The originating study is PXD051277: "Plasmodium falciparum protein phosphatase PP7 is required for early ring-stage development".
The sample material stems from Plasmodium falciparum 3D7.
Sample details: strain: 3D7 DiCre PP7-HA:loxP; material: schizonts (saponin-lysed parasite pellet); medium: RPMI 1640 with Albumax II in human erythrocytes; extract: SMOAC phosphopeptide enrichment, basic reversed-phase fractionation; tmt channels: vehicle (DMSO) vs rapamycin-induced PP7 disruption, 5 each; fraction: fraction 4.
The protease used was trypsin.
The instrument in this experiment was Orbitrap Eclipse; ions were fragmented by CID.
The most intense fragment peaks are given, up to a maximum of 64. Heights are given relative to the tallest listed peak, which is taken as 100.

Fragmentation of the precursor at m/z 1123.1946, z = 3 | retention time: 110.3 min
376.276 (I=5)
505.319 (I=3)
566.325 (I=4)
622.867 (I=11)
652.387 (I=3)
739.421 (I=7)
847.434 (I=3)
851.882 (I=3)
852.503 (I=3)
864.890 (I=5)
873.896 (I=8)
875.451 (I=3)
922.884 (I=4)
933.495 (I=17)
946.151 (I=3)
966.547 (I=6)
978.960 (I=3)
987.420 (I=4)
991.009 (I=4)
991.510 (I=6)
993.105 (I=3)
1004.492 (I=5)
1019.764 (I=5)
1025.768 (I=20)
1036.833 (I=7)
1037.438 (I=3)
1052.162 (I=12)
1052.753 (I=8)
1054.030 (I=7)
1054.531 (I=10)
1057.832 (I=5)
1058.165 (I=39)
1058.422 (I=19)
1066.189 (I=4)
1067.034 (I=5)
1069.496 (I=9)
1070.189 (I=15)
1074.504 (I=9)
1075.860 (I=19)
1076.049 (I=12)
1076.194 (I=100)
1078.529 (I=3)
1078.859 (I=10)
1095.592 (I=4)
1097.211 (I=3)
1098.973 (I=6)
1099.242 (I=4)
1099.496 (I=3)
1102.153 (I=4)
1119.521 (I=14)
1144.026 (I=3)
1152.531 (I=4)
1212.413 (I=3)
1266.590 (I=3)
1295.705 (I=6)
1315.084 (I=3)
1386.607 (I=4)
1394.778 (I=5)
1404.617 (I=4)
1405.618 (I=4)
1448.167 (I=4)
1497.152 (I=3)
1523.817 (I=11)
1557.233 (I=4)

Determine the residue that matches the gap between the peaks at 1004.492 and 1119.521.
The separation is 115.029, consistent with aspartate (D) at residue mass 115.027.

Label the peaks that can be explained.
933.495  y14(2+)
1119.521  b7
1076.049  y17-98(2+)
1523.817  y11
1074.504  y16(2+)
873.896  b13-98(2+)
739.421  y4
966.547  y6
1295.705  y9
991.510  y15(2+) isotope
1004.492  b6
376.276  y1
1394.778  y10
991.009  y15(2+)
1405.618  b10-98 isotope
1404.617  b10-98
922.884  b13(2+)
1152.531  b18-98(2+)
1095.592  y7
652.387  y3
852.503  y5
1315.084  b20(2+)
505.319  y2
875.451  b5

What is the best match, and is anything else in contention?
1. (ac)-MNETK(tmt)EDTS(ph)DRADEVSLENLSFEK(tmt): 0.90
2. (ac)-MNETK(tmt)EDT(ph)SDRADEVSLENLSFEK(tmt): 0.05
The doubt is over which residue is modified.

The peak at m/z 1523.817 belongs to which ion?
The peak at m/z 1523.817 is the ion y11, which here means the last 11 residues (EVSLENLSFEK), charge 1+.

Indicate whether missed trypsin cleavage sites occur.
After K5 and R11; 2 in total.